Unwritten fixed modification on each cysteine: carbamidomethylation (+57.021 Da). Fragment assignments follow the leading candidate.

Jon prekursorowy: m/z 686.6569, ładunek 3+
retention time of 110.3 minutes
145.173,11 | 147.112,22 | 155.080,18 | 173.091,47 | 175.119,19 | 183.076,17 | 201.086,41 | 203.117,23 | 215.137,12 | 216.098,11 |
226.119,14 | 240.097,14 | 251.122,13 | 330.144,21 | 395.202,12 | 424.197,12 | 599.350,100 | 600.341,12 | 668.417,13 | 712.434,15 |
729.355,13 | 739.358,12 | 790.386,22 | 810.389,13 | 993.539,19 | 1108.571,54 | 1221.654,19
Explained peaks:
m/z 147.112: y(1) +K
m/z 599.350: y(5)
m/z 712.434: y(6) +L
m/z 993.539: y(9) +GSH
m/z 1108.571: y(10) +D
m/z 1221.654: y(11) +I
m/z 790.386: y(14)^2 +DNE
m/z 201.086: b(2) +EA
m/z 183.076: b(2)-H2O
m/z 330.144: b(3)-H2O
m/z 173.091: a(2)
m/z 395.202: internal GSHL
First choice: EAFMDNEIDGSHLPNLQK
How sure: strong, 90%
Runners-up: none
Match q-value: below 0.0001
Neutral mass: 2056.949 Da

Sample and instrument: Organisms in this study: Macaca mulatta and Rattus norvegicus. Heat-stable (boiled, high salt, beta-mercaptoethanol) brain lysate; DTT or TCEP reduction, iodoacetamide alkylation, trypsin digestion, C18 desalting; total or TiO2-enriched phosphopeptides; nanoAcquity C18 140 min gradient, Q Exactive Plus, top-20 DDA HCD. Sample conditions: material: dorsolateral prefrontal cortex; time: 7 years of age; age group: young; extract: heat-stable fraction, total lysate (unenriched). Digest: trypsin.